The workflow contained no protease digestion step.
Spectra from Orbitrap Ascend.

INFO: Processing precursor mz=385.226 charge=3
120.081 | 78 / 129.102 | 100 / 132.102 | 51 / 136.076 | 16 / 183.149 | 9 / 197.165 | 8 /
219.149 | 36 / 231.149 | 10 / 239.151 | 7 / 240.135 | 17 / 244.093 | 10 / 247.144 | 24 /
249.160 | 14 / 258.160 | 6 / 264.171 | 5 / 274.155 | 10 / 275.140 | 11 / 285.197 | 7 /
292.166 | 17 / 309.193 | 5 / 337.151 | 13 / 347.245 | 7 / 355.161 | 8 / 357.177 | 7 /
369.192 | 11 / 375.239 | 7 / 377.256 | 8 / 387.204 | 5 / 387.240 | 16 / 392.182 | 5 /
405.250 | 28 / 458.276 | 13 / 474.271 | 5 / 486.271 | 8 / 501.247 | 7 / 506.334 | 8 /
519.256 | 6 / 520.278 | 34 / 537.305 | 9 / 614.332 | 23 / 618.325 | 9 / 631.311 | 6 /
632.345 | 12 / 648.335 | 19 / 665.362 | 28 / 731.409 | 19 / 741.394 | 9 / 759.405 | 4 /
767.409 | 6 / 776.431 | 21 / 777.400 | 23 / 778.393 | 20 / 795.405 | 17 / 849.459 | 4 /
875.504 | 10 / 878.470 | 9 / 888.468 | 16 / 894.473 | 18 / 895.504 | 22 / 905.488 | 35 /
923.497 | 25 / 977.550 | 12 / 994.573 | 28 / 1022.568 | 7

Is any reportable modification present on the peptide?
Negative.

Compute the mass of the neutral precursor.
Neutral mass: 1152.656 Da; formula: (m/z − 1.00728) × 3.

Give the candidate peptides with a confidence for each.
{"KYIDQKFVL": "firm"}

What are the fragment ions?
132.102: y1 +L
506.334: y4 +KFV
292.166: b2 +KY
405.250: b3 +I
520.278: b4 +D
648.335: b5 +Q
776.431: b6 +K
923.497: b7 +F
1022.568: b8 +V
731.409: y6-H2O
274.155: b2-H2O
275.140: b2-NH3
387.240: b3-H2O
631.311: b5-NH3
759.405: b6-NH3
905.488: b7-H2O
264.171: a2
377.256: a3
895.504: a7
994.573: a8
219.149: internal FV-CO
244.093: internal DQ
247.144: internal FV
357.177: internal IDQ
375.239: internal KFV
392.182: internal YID
519.256: internal DQKF
120.081: Imm-F
136.076: Imm-Y

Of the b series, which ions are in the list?
b2, b3, b4, b5, b6, b7 and b8.

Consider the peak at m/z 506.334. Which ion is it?
Peak at m/z 506.334, assigned y4: the last 4 residues (KFVL), charge 1+.

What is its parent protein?
Serine/threonine-protein phosphatase 2A 56 kDa regulatory subunit delta isoform (PPP2R5D, Q14738), residues 233 to 241; the same sequence is also encoded elsewhere (other genes: 2).

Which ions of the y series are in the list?
y1 and y4.